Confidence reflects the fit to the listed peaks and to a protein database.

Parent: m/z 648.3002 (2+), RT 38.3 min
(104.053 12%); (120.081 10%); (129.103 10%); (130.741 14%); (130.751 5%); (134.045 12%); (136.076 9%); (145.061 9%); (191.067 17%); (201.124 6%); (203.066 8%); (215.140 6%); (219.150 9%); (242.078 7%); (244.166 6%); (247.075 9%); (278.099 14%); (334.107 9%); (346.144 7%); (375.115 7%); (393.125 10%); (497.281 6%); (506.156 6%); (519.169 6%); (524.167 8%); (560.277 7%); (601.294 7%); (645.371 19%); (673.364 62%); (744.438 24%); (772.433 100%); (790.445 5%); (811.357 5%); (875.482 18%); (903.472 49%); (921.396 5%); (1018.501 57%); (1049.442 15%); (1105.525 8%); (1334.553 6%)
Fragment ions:
y1 +D 134.045
y2 +G 191.067
y3 +S 278.099
y4 +D 393.125
y5 +M 524.167
b2 +SG 145.061
b6 560.277
b7 +I 673.364
b8 +V 772.433
b9 +M 903.472
b10 +D 1018.501
b11 +S 1105.525
y4-H2O 375.115
y5-H2O 506.156
a7 645.371
a8 744.438
a9 875.482
int DS 203.066
int MD 247.075
int MDS 334.107
int VMD 346.144
M immonium 104.053
ID: SGRTTGIVMDSGD
P(correct): 99%
Modified residues: none
Monoisotopic mass: 1294.5823 Da
Precursor error: +2.7 ppm
Backbone bonds with an ion: 8 of 12
Precursor neutral mass: 1294.586 Da
Order not fixed by the main ion series: S1-G2, R3-G6

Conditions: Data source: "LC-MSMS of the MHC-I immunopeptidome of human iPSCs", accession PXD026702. The sample is from Homo sapiens. Protease: none. Analysis was carried out on Q Exactive HF.